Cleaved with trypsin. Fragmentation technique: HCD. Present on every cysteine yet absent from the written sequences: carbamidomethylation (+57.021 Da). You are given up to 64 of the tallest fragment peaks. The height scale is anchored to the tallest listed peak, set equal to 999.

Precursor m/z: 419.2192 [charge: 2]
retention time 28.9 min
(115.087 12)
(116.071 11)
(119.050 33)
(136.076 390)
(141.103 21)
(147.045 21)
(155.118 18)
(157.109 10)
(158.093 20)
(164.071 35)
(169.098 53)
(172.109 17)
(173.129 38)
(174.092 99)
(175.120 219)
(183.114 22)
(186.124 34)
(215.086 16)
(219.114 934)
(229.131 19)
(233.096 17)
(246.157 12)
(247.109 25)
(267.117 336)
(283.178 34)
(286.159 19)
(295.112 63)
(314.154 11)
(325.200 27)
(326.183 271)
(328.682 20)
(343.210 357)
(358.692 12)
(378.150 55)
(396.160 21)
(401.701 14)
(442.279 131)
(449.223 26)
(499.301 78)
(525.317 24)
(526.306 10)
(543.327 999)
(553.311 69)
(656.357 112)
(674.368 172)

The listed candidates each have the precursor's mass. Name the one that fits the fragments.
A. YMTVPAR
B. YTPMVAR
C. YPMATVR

Candidate A.

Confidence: very strong
Peak annotations: 136.076 -> immonium Y; 141.103 -> int PA-CO; 157.109 -> y_1-H2O; 158.093 -> y_1-NH3; 169.098 -> int PA; 175.120 -> y_1; 215.086 -> int MT-H2O; 229.131 -> y_2-NH3; 233.096 -> int MT; 246.157 -> y_2; 267.117 -> a_2; 295.112 -> b_2; 325.200 -> y_3-H2O; 326.183 -> y_3-NH3; 328.682 -> y_6-H2O^2; 343.210 -> y_3; 378.150 -> b_3-H2O; 396.160 -> b_3; 442.279 -> y_4; 525.317 -> y_5-H2O; 526.306 -> y_5-NH3; 543.327 -> y_5; 656.357 -> y_6-H2O; 674.368 -> y_6